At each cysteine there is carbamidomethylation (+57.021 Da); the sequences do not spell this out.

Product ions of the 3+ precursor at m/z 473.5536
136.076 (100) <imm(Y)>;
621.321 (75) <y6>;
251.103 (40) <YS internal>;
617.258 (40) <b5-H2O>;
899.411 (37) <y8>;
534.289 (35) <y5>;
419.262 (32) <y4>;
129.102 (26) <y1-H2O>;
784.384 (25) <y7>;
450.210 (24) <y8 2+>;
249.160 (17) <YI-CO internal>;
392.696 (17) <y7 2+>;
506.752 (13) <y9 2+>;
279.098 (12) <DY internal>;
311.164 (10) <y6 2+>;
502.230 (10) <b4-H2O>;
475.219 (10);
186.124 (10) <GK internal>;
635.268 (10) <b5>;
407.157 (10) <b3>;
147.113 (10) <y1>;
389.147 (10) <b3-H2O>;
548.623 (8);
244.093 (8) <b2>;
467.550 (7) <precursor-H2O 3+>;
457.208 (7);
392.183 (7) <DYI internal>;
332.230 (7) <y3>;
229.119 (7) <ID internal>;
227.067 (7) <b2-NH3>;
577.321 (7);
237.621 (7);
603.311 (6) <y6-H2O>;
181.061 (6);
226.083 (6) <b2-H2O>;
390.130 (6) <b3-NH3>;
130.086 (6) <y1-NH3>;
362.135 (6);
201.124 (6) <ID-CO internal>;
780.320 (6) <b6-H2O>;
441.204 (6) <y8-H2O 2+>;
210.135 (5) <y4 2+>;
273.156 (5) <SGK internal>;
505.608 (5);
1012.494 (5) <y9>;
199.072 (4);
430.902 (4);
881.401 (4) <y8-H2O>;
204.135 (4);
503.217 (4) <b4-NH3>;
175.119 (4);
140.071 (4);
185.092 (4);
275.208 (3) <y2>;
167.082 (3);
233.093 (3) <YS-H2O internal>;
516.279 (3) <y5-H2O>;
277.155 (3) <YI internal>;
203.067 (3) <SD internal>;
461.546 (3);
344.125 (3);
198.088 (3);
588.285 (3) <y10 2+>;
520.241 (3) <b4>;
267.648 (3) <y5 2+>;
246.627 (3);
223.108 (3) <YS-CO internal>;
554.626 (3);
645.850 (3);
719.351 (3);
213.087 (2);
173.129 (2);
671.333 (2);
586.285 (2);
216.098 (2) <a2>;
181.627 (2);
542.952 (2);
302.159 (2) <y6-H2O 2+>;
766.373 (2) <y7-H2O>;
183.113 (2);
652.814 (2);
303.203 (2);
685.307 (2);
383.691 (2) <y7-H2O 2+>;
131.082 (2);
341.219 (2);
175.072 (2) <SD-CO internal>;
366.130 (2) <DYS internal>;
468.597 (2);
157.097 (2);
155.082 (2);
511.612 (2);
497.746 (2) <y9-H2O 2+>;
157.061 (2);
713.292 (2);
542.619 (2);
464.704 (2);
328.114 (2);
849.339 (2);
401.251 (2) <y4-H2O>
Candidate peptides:
1) QDYIDYSDSGKK (0.99)
Observed mass: 1417.639 Da
Residues whose order the peaks leave open: Q1-D2

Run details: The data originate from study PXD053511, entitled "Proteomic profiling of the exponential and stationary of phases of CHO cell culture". Organism: Cricetulus griseus. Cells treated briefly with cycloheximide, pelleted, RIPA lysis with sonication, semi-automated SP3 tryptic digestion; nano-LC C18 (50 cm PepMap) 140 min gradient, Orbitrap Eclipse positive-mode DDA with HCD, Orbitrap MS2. Conditions of this sample: strain: CHO-K1GS (non-antibody producing); material: cell pellet; medium: CD FortiCHO with 4 mM L-glutamine; treatment: cycloheximide before harvest; dose: 100 µg/ml for 5 min; time: 96 h (exponential phase). Proteins were subjected to digestion with trypsin. The peptide ions were fragmented by HCD; the mass spectrometer was Orbitrap Eclipse.